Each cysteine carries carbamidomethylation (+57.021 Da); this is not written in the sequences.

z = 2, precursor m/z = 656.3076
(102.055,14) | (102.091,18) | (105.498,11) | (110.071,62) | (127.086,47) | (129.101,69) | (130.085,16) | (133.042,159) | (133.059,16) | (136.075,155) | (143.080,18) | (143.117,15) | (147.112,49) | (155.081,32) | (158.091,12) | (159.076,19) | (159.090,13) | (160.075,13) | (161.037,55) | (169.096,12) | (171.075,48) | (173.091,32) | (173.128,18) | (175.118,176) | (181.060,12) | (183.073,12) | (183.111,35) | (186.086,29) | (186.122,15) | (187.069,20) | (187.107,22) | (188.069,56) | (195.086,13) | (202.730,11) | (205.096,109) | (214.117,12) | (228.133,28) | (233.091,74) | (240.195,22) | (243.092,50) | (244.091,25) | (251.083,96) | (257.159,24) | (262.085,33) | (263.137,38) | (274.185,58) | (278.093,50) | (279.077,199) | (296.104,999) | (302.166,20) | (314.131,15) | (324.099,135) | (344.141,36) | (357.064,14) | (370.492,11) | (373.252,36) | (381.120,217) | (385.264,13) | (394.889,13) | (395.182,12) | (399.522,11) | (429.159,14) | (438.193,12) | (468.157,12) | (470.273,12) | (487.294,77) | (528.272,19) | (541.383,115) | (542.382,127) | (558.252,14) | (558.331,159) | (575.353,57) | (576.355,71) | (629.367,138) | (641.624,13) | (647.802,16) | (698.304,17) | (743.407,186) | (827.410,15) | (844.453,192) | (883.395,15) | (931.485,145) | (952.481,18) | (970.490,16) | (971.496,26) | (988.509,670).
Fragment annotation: y1 at 175.12; y2 at 274.19; y3 at 373.25; y4 at 487.29; y5 at 558.33; y6 at 629.37; y7 at 743.41; y8 at 844.45; y9 at 931.49; y10 at 988.51; b2 at 324.10; b3 at 381.12; b4 at 468.16; y1-NH3 at 158.09; y2-NH3 at 257.16; y4-NH3 at 470.27; y10-H2O at 970.49; a1 at 133.04; a2 at 296.10; int(AA) at 143.08; int(NA) at 186.09; int(NV-CO) at 186.12; int(NV) at 214.12; immonium Y at 136.08
Best match: CYGSTNAANVVR
Estimated confidence: confident, 99%
Molecular formula: C53H86N18O19S
Calculated mass: 1310.6037 Da
Mass error: -2.4 ppm
Bonds covered: 10 of 11
Neutral mass: 1310.601 Da
Order not fixed by the main ion series: C1-Y2

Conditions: Enzymatic digestion was performed using trypsin. For these measurements the instrument was Q Exactive. The peak lists were processed by MaxQuant, which moves fragments of known charge to their 1+ m/z.